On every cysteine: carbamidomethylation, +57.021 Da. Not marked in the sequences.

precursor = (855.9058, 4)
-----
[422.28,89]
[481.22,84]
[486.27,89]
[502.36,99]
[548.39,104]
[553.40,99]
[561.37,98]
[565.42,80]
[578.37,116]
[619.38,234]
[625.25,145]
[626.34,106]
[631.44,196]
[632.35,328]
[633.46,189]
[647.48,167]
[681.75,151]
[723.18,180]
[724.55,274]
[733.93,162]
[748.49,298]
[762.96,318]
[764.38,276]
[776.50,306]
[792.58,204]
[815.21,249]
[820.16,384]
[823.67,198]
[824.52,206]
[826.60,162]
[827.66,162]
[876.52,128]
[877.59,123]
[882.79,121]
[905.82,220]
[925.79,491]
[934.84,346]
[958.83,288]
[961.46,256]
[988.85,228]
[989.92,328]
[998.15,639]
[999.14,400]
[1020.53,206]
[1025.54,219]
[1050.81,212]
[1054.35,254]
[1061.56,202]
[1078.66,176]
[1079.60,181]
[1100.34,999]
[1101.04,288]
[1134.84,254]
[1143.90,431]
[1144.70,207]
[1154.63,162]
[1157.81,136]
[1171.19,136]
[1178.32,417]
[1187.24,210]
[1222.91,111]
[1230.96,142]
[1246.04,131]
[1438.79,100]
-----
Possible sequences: none found

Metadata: The specimen is from Arabidopsis thaliana. Protease used: trypsin. Source instrument: LTQ Orbitrap Velos. Fragments were measured at unit resolution, so match them within 0.5 m/z.